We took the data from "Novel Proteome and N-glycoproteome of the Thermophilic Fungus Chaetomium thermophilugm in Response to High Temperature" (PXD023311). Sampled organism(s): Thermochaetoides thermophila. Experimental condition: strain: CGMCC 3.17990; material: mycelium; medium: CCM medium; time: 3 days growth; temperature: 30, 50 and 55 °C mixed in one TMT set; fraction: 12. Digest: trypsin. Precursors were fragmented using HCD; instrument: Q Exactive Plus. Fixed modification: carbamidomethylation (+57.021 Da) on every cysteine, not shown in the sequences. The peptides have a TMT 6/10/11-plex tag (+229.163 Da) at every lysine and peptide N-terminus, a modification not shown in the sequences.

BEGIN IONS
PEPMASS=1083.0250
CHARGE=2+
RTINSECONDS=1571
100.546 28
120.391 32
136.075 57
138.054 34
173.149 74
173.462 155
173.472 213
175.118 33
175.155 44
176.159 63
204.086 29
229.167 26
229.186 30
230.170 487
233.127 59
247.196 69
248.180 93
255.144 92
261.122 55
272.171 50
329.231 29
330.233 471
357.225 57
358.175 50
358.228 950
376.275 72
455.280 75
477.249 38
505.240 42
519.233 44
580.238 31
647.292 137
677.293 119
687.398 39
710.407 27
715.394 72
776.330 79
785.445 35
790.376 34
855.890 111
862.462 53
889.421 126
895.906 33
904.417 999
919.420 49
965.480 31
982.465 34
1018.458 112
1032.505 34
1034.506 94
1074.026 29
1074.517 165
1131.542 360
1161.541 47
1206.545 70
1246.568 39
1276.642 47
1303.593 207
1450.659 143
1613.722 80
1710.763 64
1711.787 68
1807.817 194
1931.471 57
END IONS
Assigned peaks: 136.075 is imm(Y); 175.118 is y(1); 230.170 is intact tag; 233.127 is internal PY-28; 255.144 is y(2)-17; 261.122 is internal PY; 272.171 is y(2); 330.233 is a(1); 358.175 is internal PPY; 358.228 is b(1); 455.280 is b(2); 505.240 is internal PPYF; 519.233 is y(4); 580.238 is internal PYFGD; 647.292 is y(5); 677.293 is internal PPYFGD; 687.398 is a(4); 715.394 is b(4); 776.330 is y(6); 855.890 is y(14)^2; 862.462 is b(5); 889.421 is y(7); 895.906 is y(15)-17^2; 904.417 is y(15)^2; 1018.458 is y(8); 1034.506 is b(7); 1074.026 is parent-18^2; 1074.517 is parent-17^2; 1131.542 is y(9); 1246.568 is y(10); 1276.642 is b(9); 1303.593 is y(11); 1450.659 is y(12); 1613.722 is y(13); 1710.763 is y(14); 1807.817 is y(15)
Peptide matches:
- QPPYFGDIELEQSCPR 99%
Modifications: only the fixed ones | Monoisotopic mass: 2164.0462 Da | Precursor mass error: -5.0 ppm | Share of listed intensity explained: 79% | Bonds covered: 14 of 15 | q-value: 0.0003 | Protein match: NmrA-like domain-containing protein (CTHT_0062230, G0SE31) | Measured neutral mass: 2164.035 Da